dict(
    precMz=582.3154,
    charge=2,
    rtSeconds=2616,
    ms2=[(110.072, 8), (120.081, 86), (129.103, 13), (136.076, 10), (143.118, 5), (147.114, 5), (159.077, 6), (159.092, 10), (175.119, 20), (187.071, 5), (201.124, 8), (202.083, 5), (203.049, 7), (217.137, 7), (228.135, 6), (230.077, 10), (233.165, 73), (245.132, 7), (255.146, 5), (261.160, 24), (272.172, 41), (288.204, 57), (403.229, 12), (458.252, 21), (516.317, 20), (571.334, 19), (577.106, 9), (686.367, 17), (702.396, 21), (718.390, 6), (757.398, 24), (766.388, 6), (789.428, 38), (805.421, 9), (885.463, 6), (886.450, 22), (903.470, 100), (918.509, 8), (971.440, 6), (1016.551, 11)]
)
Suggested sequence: FLNSWIDLR (prob. 0.99)
Modified residues: none | Explained intensity: 66% | Backbone bonds with an ion: 8 of 8 | Protein's organism: Homo sapiens | Measured neutral mass: 1162.616 Da | Residues whose order the peaks leave open: none
Annotation: 120.08 is imm F | 159.09 is imm W | 175.12 is y1+ | 202.08 is internal NS | 228.14 is internal LN | 233.17 is a2+ | 261.16 is b2+ | 288.20 is y2+ | 403.23 is y3+ | 516.32 is y4+ | 702.40 is y5+ | 789.43 is y6+ | 885.46 is y7-H2O+ | 886.45 is y7-NH3+ | 903.47 is y7+ | 1016.55 is y8+

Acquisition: Organism: Homo sapiens. For these spectra the fragmentation method was HCD.